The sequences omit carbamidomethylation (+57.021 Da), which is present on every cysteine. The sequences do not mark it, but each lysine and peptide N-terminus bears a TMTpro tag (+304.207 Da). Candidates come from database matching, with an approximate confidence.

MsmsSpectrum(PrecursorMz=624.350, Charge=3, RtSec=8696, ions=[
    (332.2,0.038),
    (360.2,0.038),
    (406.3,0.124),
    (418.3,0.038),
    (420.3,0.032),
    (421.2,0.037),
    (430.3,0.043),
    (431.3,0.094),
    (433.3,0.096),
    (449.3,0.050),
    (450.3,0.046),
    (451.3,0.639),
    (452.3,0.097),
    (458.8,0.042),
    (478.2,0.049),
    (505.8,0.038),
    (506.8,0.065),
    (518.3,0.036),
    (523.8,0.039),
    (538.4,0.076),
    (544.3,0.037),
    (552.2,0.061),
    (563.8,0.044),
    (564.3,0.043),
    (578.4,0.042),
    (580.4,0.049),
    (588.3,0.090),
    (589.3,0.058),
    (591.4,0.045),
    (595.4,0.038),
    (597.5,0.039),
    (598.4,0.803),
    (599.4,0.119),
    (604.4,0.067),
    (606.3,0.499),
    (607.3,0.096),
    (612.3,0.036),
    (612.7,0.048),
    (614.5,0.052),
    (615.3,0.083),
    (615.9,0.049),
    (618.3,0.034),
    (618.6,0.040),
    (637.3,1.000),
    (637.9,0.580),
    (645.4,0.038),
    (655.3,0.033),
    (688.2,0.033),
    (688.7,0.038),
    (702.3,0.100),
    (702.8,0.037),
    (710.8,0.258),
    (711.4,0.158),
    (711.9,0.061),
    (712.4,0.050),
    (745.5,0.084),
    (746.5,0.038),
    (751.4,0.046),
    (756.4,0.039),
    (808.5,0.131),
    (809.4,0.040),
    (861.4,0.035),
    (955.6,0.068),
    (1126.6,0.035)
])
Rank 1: IADFGFGNFFK
Certainty: almost certain
Also possible: none found
PTMs: only the fixed ones; Elemental formula: C79[13C]14H133N15[15N]4O21; Monoisotopic mass: 1870.0275 Da; Explained intensity: 54%; Source protein: Serine/threonine-protein kinase SIK2 (SIK2, Q9H0K1); Location: 158-168; Precursor neutral mass: 1870.028 Da
Assignments: 637.3 = b9^2 | 598.4 = y2 | 451.3 = y1 | 710.8 = b10^2 | 808.5 = b5 | 599.4 = y2 iso1 | 702.3 = b10-18^2 or b10-17^2 | 452.3 = y1 iso1 | 433.3 = y1-18 | 745.5 = y3 | 955.6 = b6 | 604.4 = b3 | 506.8 = b7^2 | 580.4 = y2-18 | 751.4 = b4 | 563.8 = b8^2 | 458.8 = y5^2 | 809.4 = b5 iso1 | 418.3 = b1 | 746.5 = y3 iso1 | 1126.6 = b8

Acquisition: The sample material stems from Homo sapiens. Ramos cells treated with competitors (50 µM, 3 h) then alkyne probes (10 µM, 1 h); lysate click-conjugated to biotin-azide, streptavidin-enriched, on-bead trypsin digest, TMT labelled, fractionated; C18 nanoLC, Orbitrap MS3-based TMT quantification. Digested with trypsin. These are CID spectra. Fragment tolerance: 0.5 m/z.